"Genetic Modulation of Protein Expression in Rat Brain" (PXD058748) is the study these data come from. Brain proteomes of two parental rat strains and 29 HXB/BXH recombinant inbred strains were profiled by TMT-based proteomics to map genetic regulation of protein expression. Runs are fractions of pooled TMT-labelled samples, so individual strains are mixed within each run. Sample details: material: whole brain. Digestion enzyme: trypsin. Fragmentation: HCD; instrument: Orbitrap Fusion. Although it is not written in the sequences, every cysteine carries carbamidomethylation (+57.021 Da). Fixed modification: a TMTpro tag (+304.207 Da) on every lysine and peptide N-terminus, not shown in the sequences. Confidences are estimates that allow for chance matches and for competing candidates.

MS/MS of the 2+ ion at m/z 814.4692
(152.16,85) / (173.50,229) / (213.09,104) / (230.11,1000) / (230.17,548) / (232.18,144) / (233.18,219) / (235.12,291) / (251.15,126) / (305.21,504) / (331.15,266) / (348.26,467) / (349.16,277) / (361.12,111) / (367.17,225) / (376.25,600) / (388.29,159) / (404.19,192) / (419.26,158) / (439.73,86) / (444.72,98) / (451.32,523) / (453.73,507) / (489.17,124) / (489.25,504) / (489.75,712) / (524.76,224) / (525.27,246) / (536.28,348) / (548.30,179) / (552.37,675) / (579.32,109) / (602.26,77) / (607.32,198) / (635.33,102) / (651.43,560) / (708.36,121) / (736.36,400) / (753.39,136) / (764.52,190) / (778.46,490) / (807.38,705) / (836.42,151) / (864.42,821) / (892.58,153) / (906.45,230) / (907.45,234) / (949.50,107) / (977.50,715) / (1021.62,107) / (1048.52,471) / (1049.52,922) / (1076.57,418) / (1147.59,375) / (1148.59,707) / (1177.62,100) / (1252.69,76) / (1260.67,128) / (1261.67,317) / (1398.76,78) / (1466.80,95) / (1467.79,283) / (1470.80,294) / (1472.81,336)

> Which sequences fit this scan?
  ACAEQIVTK (almost certain)

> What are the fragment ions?
305.21 is whole tag | 348.26 is a1 | 361.12 is int(CAE) | 376.25 is b1 | 451.32 is y1 | 489.17 is int(CAEQ) | 536.28 is b2 | 552.37 is y2 | 579.32 is a3 | 607.32 is b3 | 651.43 is y3 | 708.36 is a4 | 736.36 is b4 | 764.52 is y4 | 836.42 is a5 | 864.42 is b5 | 892.58 is y5 | 949.50 is a6 | 977.50 is b6 | 1021.62 is y6 | 1076.57 is b7 | 1177.62 is b8 | 1252.69 is y8

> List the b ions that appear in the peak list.
b1, b2, b3, b4, b5, b6, b7 and b8.

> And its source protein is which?
Rho guanine nucleotide exchange factor 12 (Arhgef12, Q5BMA6), residues 517 to 525.

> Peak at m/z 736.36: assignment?
Assignment for m/z 736.36: b4, i.e. the first 4 residues (ACAE), charge 1+.